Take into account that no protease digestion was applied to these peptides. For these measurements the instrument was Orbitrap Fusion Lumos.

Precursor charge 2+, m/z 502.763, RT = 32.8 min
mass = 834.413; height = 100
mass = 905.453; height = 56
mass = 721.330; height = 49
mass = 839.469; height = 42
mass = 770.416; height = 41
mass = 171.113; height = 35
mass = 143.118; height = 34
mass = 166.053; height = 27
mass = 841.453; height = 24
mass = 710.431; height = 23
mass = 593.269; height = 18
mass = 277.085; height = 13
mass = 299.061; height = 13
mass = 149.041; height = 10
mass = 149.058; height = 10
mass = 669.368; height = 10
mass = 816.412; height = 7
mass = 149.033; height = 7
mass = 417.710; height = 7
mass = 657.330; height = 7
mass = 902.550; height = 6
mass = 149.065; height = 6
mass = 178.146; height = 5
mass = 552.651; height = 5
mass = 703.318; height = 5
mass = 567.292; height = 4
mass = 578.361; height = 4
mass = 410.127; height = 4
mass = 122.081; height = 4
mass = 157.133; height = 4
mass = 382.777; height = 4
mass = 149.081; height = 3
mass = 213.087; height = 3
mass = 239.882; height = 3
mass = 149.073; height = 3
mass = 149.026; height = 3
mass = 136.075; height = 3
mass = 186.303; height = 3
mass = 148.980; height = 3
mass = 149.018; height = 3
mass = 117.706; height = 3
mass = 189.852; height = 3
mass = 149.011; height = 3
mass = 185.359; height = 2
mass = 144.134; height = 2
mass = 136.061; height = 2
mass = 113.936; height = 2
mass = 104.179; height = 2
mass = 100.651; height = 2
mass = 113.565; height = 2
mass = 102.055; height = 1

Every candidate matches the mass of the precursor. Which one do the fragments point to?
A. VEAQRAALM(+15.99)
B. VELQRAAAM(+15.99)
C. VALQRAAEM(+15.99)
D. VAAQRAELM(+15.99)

C. Matching the b and y ions to the spectrum gives 3 for A, 3 for B, 9 for C and 6 for D.

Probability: 99%
Explained peaks: 102.055 -> imm. E, 143.118 -> a2, 166.053 -> y1, 171.113 -> b2, 277.085 -> y2-18, 417.710 -> y7^2+, 593.269 -> y5, 657.330 -> y6-64, 703.318 -> y6-18, 710.431 -> b7, 721.330 -> y6, 770.416 -> y7-64, 834.413 -> y7, 839.469 -> b8, 841.453 -> y8-64, 905.453 -> y8